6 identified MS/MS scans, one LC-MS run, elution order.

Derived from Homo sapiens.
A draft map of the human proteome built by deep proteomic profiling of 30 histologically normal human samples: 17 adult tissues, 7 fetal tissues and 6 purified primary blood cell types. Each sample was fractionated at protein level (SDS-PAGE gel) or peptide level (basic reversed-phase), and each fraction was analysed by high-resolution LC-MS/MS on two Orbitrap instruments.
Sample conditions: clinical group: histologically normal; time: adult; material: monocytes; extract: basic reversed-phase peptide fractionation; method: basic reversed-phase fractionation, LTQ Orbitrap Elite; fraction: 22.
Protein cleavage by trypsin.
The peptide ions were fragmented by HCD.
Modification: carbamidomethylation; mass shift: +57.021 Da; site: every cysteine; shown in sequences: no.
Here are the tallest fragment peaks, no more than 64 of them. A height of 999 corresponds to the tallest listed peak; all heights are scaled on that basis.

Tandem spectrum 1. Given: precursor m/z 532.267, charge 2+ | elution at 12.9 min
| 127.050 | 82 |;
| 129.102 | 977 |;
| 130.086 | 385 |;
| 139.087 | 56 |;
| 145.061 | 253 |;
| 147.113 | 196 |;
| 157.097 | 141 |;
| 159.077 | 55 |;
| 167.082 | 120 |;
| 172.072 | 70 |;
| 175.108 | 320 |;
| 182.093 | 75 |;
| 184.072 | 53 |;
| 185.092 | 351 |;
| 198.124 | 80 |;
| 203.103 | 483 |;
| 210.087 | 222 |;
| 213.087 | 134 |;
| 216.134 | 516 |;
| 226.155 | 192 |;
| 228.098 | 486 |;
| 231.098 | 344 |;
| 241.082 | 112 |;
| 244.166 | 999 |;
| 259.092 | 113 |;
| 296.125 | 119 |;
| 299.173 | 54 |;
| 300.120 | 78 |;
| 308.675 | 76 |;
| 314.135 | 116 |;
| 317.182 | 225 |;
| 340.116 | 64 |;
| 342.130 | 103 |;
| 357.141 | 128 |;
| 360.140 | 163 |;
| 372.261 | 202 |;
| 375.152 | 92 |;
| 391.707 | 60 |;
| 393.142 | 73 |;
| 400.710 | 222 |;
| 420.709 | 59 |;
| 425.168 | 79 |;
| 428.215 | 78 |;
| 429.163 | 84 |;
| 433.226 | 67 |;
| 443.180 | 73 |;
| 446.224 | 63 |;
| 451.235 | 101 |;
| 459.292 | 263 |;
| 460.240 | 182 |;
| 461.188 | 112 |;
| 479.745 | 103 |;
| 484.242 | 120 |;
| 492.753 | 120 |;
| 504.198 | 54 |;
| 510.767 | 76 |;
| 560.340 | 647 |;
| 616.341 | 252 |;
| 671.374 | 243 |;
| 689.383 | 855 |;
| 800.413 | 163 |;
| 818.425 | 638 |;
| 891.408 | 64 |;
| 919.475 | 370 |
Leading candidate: [+43.0058]-TTEETSKPK, 99%
Mods: carbamylation on the N-terminus
Matched intensity: 75%
Neutral mass: 1062.519 Da
Ion assignments: {"129.10": "y1-H2O", "130.09": "y1-NH3", "145.06": "b1", "147.11": "y1", "198.12": "int. SK-H2O", "203.10": "int. TE-CO", "213.09": "int. TE-H2O", "216.13": "int. SK", "226.16": "y2-H2O", "228.10": "b2-H2O", "231.10": "int. TE", "241.08": "int. EE-H2O", "244.17": "y2", "259.09": "int. EE", "299.17": "int. TSK-H2O", "317.18": "int. TSK", "342.13": "int. TEE-H2O", "357.14": "b3-H2O", "360.14": "int. TEE", "372.26": "y3", "375.15": "b3", "400.71": "y7-H2O++", "446.22": "int. ETSK", "451.24": "y8-H2O++", "459.29": "y4", "460.24": "y8++", "461.19": "int. TEET", "504.20": "b4", "560.34": "y5", "671.37": "y6-H2O", "689.38": "y6", "800.41": "y7-H2O", "818.43": "y7", "919.48": "y8"}

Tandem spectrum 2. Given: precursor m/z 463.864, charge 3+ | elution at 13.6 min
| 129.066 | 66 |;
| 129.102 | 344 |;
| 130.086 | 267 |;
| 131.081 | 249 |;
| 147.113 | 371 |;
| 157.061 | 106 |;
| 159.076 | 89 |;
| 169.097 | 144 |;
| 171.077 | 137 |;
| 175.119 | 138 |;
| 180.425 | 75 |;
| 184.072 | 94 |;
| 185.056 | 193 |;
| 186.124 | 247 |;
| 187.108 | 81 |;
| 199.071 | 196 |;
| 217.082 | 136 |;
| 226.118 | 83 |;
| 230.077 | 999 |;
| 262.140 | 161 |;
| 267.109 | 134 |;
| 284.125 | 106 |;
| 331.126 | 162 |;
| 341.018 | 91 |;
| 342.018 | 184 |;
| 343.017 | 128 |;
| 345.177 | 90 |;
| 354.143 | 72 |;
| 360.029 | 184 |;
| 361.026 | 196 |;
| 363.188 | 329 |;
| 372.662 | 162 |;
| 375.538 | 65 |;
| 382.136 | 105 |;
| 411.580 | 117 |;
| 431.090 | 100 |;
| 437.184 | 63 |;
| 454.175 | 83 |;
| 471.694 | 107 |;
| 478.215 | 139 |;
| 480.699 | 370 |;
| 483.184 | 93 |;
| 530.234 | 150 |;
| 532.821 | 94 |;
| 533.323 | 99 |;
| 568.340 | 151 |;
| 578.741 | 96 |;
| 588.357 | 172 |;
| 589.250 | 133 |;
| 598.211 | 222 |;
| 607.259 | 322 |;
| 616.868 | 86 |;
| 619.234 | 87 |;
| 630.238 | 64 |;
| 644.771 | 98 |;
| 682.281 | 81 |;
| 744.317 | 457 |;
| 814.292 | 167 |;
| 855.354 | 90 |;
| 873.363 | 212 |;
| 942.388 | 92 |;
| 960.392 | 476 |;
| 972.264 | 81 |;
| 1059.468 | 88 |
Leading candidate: TN[+0.9840]NVSEHEDTDK, 90%; or TNN[+0.9840]VSEHEDTDK, 5%
The doubt is over which residue is modified.
Mods: deamidation on N2
Matched intensity: 63%
Neutral mass: 1388.570 Da
Ion assignments for the first candidate: {"129.10": "y1-H2O", "130.09": "y1-NH3", "147.11": "y1", "169.10": "int. VS-H2O", "187.11": "int. VS", "199.07": "b2-H2O", "217.08": "b2", "230.08": "int. N[+0.9840]N", "262.14": "y2", "267.11": "int. EH", "331.13": "b3", "345.18": "y3-H2O", "354.14": "int. SEH", "363.19": "y3", "372.66": "y6++", "382.14": "int. HED", "437.18": "y7++", "471.69": "y8-H2O++", "478.22": "y4", "480.70": "y8++", "483.18": "int. SEHE", "530.23": "y9++", "578.74": "y10-NH3++", "589.25": "y5-H2O", "607.26": "y5", "644.77": "y11++", "744.32": "y6", "855.35": "y7-H2O", "873.36": "y7", "942.39": "y8-H2O", "960.39": "y8", "1059.47": "y9"}

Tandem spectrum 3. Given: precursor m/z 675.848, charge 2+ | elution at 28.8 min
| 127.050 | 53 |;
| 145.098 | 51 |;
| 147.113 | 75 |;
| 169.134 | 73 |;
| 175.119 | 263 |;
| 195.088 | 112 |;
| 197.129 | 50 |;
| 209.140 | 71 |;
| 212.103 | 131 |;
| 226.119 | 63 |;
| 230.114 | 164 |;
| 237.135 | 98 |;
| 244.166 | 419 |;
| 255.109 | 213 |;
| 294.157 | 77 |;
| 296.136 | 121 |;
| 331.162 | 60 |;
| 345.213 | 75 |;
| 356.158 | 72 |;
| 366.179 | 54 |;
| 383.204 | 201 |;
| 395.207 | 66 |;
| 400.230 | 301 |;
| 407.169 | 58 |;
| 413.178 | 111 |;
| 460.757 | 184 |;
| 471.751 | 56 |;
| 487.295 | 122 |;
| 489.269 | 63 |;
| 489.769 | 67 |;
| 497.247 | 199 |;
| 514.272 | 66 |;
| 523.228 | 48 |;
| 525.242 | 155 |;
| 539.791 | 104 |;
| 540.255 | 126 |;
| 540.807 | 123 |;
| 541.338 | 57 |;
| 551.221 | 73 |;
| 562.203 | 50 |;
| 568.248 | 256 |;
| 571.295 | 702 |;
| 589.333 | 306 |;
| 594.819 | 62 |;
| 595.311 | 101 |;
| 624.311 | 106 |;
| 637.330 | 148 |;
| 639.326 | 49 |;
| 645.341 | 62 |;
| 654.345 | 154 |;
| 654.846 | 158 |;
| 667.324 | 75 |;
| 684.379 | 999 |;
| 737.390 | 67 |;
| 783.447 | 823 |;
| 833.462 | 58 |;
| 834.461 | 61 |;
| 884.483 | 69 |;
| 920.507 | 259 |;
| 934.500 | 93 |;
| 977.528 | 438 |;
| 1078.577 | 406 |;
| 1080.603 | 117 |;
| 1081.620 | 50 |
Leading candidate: [+43.0058]-TQTGHVLGNPQR, 99%
Mods: carbamylation on the N-terminus
Matched intensity: 69%
Neutral mass: 1349.681 Da
Ion assignments: {"175.12": "y1", "195.09": "int. GH", "209.14": "int. HV-CO", "212.10": "int. NP", "226.12": "int. PQ", "230.11": "int. QT", "237.14": "int. HV", "255.11": "b2-H2O", "294.16": "int. GHV", "296.14": "int. TGH", "356.16": "b3-H2O", "383.20": "y3-NH3", "395.21": "int. TGHV", "400.23": "y3", "413.18": "b4-H2O", "460.76": "y8++", "489.27": "y9++", "489.77": "y9++ M+1", "497.25": "y4-NH3", "514.27": "y4", "539.79": "y10++", "540.26": "a5", "551.22": "b5-NH3", "568.25": "b5", "571.30": "y5", "594.82": "y11-H2O++", "595.31": "y11-NH3++", "684.38": "y6", "783.45": "y7", "920.51": "y8", "977.53": "y9", "1078.58": "y10"}

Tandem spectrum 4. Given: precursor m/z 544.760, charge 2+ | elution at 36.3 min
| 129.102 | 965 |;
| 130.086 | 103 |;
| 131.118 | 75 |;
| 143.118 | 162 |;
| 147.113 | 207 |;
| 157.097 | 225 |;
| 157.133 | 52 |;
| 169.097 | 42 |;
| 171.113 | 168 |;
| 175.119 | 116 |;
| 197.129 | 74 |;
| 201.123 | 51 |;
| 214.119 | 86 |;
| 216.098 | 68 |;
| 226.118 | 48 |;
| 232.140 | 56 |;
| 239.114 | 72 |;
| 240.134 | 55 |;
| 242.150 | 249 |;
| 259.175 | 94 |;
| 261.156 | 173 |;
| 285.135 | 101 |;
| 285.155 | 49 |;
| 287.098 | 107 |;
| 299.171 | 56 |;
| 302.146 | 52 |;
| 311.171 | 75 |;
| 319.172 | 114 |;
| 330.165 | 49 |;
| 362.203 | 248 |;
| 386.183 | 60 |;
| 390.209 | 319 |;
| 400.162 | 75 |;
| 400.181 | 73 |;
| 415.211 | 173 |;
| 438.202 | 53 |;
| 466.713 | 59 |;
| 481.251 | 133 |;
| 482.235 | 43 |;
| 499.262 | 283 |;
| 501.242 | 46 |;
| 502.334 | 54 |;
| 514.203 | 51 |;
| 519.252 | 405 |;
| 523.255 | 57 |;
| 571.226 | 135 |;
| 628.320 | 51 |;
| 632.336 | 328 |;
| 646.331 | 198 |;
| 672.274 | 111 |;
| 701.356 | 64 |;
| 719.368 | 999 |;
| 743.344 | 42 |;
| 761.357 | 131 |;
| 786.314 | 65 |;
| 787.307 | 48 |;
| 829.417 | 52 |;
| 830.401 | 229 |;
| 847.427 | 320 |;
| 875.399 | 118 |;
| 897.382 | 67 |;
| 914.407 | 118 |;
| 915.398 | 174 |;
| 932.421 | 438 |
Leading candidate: [+43.0058]-LGNDFHTNK, 99%
Mods: carbamylation on the N-terminus
Matched intensity: 46%
Neutral mass: 1087.505 Da
Ion assignments: {"129.10": "a1", "130.09": "y1-NH3", "147.11": "y1", "157.10": "b1", "214.12": "b2", "216.10": "int. TN", "239.11": "int. HT", "261.16": "y2", "285.14": "int. FH", "287.10": "int. GND", "362.20": "y3", "386.18": "int. FHT", "400.16": "int. DFH", "438.20": "y7++", "466.71": "y8++", "481.25": "y4-H2O", "482.24": "y4-NH3", "499.26": "y4", "514.20": "int. NDFH", "628.32": "y5-H2O", "646.33": "y5", "743.34": "y6-H2O", "761.36": "y6", "875.40": "y7", "914.41": "y8-H2O", "915.40": "y8-NH3", "932.42": "y8"}

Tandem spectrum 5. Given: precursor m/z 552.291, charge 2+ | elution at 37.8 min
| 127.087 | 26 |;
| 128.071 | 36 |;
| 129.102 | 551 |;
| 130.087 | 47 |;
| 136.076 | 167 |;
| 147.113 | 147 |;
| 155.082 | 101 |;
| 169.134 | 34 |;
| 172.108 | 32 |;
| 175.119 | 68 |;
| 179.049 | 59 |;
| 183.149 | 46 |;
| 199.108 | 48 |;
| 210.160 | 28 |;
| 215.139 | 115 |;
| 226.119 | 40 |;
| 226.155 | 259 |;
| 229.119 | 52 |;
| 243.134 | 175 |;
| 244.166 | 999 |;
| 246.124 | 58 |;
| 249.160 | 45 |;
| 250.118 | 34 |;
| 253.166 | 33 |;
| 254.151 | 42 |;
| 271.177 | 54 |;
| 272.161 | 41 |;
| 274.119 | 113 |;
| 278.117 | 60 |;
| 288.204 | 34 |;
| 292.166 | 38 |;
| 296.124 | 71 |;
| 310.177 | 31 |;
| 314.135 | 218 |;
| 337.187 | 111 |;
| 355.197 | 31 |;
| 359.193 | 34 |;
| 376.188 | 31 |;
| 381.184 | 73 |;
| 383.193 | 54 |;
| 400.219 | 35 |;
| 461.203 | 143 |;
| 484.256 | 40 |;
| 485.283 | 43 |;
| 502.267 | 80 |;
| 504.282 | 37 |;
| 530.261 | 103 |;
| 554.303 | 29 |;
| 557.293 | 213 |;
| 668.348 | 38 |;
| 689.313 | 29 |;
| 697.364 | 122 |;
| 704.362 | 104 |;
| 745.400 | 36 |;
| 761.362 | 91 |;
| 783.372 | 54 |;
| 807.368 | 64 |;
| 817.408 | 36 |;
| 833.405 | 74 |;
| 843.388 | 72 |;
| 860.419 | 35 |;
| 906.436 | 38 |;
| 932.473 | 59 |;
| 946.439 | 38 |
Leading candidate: [+43.0058]-KVEFPTDPK, 99%
Mods: carbamylation on the N-terminus
Matched intensity: 58%
Neutral mass: 1102.567 Da
Ion assignments: {"129.10": "y1-H2O", "130.09": "y1-NH3", "147.11": "y1", "172.11": "b1", "226.16": "y2-H2O", "244.17": "y2", "253.17": "b2-H2O", "254.15": "b2-NH3", "271.18": "b2", "296.12": "int. PTD-H2O", "314.14": "int. PTD", "359.19": "y3", "376.19": "int. VEF", "383.19": "b3-NH3", "400.22": "b3", "461.20": "int. FPTD", "530.26": "b4-NH3", "557.29": "y5", "704.36": "y6", "833.41": "y7", "843.39": "b7-NH3", "860.42": "b7", "932.47": "y8"}

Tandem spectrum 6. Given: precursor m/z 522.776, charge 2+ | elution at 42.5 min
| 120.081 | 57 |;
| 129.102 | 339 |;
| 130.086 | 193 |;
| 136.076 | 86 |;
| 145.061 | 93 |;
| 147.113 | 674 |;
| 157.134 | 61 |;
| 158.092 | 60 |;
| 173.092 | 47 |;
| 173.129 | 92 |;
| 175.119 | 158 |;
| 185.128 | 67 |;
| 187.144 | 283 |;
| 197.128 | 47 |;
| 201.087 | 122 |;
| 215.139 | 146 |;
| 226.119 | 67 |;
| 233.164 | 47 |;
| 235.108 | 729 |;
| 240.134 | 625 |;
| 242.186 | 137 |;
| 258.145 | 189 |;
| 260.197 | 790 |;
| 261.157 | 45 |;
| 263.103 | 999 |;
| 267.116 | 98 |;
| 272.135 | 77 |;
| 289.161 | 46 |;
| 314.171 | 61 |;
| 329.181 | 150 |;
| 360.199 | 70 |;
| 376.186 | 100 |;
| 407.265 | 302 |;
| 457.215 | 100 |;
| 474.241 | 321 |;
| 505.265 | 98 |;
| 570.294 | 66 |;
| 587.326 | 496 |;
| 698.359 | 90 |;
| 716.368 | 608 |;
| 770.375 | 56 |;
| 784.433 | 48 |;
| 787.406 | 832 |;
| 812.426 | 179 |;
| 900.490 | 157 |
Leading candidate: [+43.0058]-TLAEINANR, 99%
Mods: carbamylation on the N-terminus
Matched intensity: 45%
Neutral mass: 1043.537 Da
Ion assignments: {"145.06": "b1", "157.13": "int. LA-CO", "158.09": "y1-NH3", "173.09": "int. AE-CO", "175.12": "y1", "185.13": "int. LA", "201.09": "int. AE", "240.13": "b2-H2O", "258.15": "b2", "272.14": "y2-NH3", "289.16": "y2", "314.17": "int. LAE", "329.18": "b3", "360.20": "y3", "457.22": "y4-NH3", "474.24": "y4", "570.29": "y5-NH3", "587.33": "y5", "698.36": "y6-H2O", "716.37": "y6", "770.38": "y7-NH3", "787.41": "y7", "900.49": "y8"}